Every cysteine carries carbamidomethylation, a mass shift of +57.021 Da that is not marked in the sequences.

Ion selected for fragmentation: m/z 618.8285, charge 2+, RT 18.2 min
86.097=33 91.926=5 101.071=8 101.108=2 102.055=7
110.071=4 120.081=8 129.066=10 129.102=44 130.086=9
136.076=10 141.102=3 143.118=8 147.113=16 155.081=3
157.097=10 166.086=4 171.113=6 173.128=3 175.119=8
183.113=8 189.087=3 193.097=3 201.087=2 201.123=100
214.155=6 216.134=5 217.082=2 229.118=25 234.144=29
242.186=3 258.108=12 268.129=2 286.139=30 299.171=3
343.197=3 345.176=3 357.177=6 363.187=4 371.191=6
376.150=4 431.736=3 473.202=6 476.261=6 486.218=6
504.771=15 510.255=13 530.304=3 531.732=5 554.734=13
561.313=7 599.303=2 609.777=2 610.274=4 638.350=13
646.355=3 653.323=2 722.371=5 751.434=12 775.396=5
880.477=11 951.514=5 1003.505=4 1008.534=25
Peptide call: DLGAEIKFESK, 0.99
Modified residues: none; Monoisotopic mass: 1235.6398 Da; Matched intensity: 80%; Bonds covered: 10 of 10; From protein: UDP-N-acetylglucosamine 1-carboxyvinyltransferase (murA, A3DHV1)
Fragment assignments:
86.097=33(imm. L/I) 91.926=5(n/a) 101.071=8(internal-GA-CO) 101.108=2(imm. K) 102.055=7(imm. E)
110.071=4(n/a) 120.081=8(imm. F) 129.066=10(internal-GA) 129.102=44(y1-H2O) 130.086=9(y1-NH3)
136.076=10(n/a) 141.102=3(n/a) 143.118=8(internal-LG-CO) 147.113=16(y1) 155.081=3(n/a)
157.097=10(n/a) 166.086=4(n/a) 171.113=6(internal-LG) 173.128=3(n/a) 175.119=8(n/a)
183.113=8(n/a) 189.087=3(internal-ES-CO) 193.097=3(n/a) 201.087=2(internal-AE) 201.123=100(a2)
214.155=6(n/a) 216.134=5(y2-H2O) 217.082=2(internal-ES) 229.118=25(b2) 234.144=29(y2)
242.186=3(internal-IK) 258.108=12(internal-GAE) 268.129=2(b3-H2O) 286.139=30(b3) 299.171=3(n/a)
343.197=3(n/a) 345.176=3(y3-H2O) 357.177=6(b4) 363.187=4(y3) 371.191=6(internal-LGAE)
376.150=4(n/a) 431.736=3(y7-H2O(2+)) 473.202=6(n/a) 476.261=6(y8(2+)) 486.218=6(b5)
504.771=15(y9(2+)) 510.255=13(y4) 530.304=3(n/a) 531.732=5(n/a) 554.734=13(n/a)
561.313=7(y10(2+)) 599.303=2(b6) 609.777=2(n/a) 610.274=4(n/a) 638.350=13(y5)
646.355=3(n/a) 653.323=2(n/a) 722.371=5(n/a) 751.434=12(y6) 775.396=5(n/a)
880.477=11(y7) 951.514=5(y8) 1003.505=4(b9) 1008.534=25(y9)

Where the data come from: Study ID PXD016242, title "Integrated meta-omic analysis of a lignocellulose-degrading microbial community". The sample: organism: SEM1b microbial consortium (Ruminiclostridium thermocellum, Coprothermobacter proteolyticus, Methanothermobacter thermautotrophicus and others); material: cells from culture; medium: spruce cellulose medium; time: 13 h. Enzyme: trypsin. How were the spectra acquired? On Q Exactive, using HCD.